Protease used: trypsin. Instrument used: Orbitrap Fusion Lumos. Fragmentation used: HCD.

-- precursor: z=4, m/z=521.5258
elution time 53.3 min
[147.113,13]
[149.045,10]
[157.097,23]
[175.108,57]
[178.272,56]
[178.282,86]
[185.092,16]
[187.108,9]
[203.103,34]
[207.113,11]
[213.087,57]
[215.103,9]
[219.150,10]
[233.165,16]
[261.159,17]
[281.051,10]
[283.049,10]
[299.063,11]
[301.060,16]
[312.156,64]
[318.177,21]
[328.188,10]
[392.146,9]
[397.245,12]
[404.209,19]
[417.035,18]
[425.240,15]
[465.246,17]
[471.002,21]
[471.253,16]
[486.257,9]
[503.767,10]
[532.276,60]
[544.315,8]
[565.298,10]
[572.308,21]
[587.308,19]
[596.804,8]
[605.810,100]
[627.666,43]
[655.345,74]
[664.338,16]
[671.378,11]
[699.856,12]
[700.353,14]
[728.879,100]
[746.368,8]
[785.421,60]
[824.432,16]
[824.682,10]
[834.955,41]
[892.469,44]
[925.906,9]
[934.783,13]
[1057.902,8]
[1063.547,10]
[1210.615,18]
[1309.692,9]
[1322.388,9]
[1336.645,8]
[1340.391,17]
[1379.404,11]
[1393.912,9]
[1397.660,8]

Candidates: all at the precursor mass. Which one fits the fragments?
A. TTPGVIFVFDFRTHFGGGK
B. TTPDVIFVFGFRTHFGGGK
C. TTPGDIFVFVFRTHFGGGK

Answer: B

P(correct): 0.99
Interpreted peaks:
y(11)^2	605.810
y(13)^2	728.879
y(12)^2	655.345
int PDV	312.156
y(10)^2	532.276
y(14)^2	785.421
a(2)	175.108
int PD	213.087
y(16)^2	892.469
y(17)^3	627.666
y(15)^2	834.955
b(2)	203.103
int PDVIF	572.308
y(17)^4	471.002
y(4)	318.177
y(11)^3	404.209
y(11)	1210.615
y(3)	261.159
y(5)	465.246
y(17)^4 13C	471.253
b(2)-H2O	185.092
int PDVI	425.240
y(1)	147.113
int PDVIFV	671.378
y(9)^2	503.767
int DVI	328.188
y(10)	1063.547
y(2)-NH3	187.108
y(13)^3	486.257
y(12)	1309.692
int DV	215.103
y(11)-H2O^2	596.804